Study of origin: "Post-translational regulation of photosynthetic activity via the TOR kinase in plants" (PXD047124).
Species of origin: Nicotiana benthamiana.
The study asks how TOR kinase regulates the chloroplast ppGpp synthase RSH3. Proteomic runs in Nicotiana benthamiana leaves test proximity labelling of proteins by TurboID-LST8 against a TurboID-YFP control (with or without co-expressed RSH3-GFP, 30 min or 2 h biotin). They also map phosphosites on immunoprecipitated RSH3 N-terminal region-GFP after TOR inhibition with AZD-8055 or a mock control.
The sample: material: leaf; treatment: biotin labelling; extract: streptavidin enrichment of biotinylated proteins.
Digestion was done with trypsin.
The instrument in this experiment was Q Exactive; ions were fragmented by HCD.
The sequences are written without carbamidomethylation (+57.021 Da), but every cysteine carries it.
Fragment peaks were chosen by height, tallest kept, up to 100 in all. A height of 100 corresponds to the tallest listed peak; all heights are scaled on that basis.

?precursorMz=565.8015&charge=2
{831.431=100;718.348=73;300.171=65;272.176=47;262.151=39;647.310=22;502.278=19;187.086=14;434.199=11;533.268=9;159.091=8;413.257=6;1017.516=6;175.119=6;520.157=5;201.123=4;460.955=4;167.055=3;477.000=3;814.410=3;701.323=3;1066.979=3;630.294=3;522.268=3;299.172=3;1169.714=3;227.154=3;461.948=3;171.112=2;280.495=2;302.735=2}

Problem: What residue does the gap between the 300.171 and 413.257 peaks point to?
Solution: The interval measures 113.086 and matches leucine or isoleucine (L/I), residue mass 113.084.

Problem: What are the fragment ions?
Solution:
m/z 175.12: y1 +R
m/z 262.15: y2 +S
m/z 434.20: y4 +GD
m/z 533.27: y5 +V
m/z 647.31: y6 +N
m/z 718.35: y7 +A
m/z 831.43: y8 +I
m/z 1017.52: y9 +W
m/z 300.17: b2 +LW
m/z 413.26: b3 +I
m/z 701.32: y7-NH3
m/z 814.41: y8-NH3
m/z 272.18: a2
m/z 299.17: int(IAN)
m/z 159.09: Imm-W

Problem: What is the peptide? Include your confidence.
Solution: LWIANVGDSR
Posterior probability: 99%

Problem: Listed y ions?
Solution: y1, y2, y4, y5, y6, y7, y8 and y9.

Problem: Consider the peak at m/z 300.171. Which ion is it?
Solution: m/z 300.171 is due to b2, that is, the first 2 residues (LW), charge 1+.

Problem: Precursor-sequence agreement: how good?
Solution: Since the calculated m/z is 565.8013, the error works out to +0.4 ppm.

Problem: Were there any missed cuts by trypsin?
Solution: No missed sites.